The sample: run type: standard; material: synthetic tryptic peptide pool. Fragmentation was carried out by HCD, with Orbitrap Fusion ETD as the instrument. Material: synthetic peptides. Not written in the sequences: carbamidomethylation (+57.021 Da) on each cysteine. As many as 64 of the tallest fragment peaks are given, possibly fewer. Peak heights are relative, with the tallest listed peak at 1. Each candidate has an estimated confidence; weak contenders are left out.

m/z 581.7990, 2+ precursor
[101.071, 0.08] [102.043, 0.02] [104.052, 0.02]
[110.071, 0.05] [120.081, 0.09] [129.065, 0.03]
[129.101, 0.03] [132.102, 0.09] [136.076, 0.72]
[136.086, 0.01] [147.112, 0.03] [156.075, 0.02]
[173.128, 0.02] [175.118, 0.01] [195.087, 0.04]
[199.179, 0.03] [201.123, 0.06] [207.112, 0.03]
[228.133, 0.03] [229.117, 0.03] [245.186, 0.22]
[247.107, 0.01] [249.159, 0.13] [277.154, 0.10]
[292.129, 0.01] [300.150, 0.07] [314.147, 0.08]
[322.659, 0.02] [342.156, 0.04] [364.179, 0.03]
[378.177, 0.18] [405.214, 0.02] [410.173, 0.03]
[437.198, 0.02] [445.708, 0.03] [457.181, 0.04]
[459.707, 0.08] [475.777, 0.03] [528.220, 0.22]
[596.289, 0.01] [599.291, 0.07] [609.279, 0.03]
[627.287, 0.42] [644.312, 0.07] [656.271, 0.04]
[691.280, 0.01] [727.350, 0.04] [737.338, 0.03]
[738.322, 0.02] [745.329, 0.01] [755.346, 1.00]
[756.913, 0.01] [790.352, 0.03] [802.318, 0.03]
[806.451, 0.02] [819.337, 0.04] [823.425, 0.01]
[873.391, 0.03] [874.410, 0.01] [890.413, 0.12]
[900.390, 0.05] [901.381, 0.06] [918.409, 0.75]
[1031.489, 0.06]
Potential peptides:
  GHFDAVQYLL - 99%
Mods: none
Chemical formula: C55H79N13O15
Theoretical neutral mass: 1161.5819 Da
Error: +1.4 ppm
Intensity explained: 84%
Backbone bonds with an ion: 8 of 9
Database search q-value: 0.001
Neutral mass: 1161.583 Da
Peptide ends: one end was not made by the enzyme
Order not fixed by the main ion series: G1-H2
Ion assignments: Q immonium 101.071, H immonium 110.071, F immonium 120.081, y(1)+ 132.102, Y immonium 136.076, b(2)+ 195.087, internal-VQ 228.133, y(2)+ 245.186, internal-YL-CO 249.159, internal-YL 277.154, internal-QY 292.129, b(6)++ 314.147, b(3)+ 342.156, b(7)++ 378.177, internal-QYL 405.214, b(4)+ 457.181, b(8)++ 459.707, b(5)+ 528.220, a(6)+ 599.291, b(6)-H2O+ 609.279, b(6)+ 627.287, a(7)+ 727.350, b(7)-H2O+ 737.338, b(7)-NH3+ 738.322, b(7)+ 755.346, a(8)+ 890.413, b(8)-H2O+ 900.390, b(8)-NH3+ 901.381, b(8)+ 918.409, b(9)+ 1031.489